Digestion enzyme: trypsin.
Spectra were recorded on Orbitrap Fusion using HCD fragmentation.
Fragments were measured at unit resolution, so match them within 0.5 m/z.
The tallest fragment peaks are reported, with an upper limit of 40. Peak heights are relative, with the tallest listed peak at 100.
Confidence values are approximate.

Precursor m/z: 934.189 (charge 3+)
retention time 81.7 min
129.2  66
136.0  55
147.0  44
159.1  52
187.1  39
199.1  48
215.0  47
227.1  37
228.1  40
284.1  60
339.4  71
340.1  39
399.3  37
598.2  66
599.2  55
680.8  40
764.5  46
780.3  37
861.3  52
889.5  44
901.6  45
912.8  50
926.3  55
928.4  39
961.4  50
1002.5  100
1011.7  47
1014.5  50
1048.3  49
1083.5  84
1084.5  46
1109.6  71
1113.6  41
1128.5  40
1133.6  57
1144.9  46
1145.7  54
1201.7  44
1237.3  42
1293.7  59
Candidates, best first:
1) ITLALAGFRQEDLEIQLEGTRLSVK	0.90
Modified residues: none
Bonds covered: 7 of 24
Precursor neutral mass: 2799.545 Da
Order not shown by the fragments: I1-T2, L5-A6, G7-Q16, E18-V24
Ion assignments:
ion	m/z
y1-H2O	129.2
y1	147.0
a2	187.1
b2	215.0
y2-H2O	228.1
b4	399.3
y8	889.5
prec-H2O+++	928.4
y9	1002.5
y19++	1109.6
y21++	1201.7
y22++	1237.3
y23++	1293.7